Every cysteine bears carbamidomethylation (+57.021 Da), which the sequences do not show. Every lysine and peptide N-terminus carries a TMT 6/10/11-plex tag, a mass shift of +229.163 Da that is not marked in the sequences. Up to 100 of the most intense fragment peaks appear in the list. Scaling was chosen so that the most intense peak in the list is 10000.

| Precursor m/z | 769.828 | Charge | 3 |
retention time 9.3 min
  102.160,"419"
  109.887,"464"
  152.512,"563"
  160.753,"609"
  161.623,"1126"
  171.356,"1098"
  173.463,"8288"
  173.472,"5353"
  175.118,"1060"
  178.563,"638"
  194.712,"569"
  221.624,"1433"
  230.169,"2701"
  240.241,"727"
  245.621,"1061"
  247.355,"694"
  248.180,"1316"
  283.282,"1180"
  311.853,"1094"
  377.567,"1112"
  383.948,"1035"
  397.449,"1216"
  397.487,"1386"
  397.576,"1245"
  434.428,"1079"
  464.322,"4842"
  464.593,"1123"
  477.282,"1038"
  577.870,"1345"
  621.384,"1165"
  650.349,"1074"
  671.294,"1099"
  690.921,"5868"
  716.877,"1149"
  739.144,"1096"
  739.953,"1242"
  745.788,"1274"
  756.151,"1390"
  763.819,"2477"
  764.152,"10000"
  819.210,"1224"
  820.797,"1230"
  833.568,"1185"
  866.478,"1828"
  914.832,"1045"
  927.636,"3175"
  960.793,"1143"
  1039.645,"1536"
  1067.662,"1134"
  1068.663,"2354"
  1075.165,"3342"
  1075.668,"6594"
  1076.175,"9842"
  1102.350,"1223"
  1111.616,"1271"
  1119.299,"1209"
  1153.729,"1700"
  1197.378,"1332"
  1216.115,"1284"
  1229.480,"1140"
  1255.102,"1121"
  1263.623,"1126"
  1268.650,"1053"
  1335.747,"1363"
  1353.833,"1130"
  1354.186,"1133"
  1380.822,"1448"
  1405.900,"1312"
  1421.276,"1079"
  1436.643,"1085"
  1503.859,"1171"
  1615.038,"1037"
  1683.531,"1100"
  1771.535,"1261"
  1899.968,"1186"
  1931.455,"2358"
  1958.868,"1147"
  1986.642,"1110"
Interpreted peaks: {"y4": 927.636, "y4²⁺": 464.322, "y6 +PE": 1153.729, "b6²⁺": 577.870, "b8 +PE": 1380.822, "b8²⁺": 690.921, "y5-NH3": 1039.645, "parent-H2O³⁺": 763.819, "parent-NH3³⁺": 764.152, "whole tag": 230.169}
Peptide: SQRPVKPEPPKK
Reliability: 60%
Alternatives: none found
Measured neutral mass: 2306.462 Da

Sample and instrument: Organism of origin: Thermochaetoides thermophila. Experimental condition: strain: CGMCC 3.17990; material: mycelium; medium: CCM medium; time: 3 days growth; temperature: 30, 50 and 55 °C mixed in one TMT set; fraction: 10. Digestion of the proteins employed trypsin. MS/MS on Q Exactive Plus, fragmentation by HCD.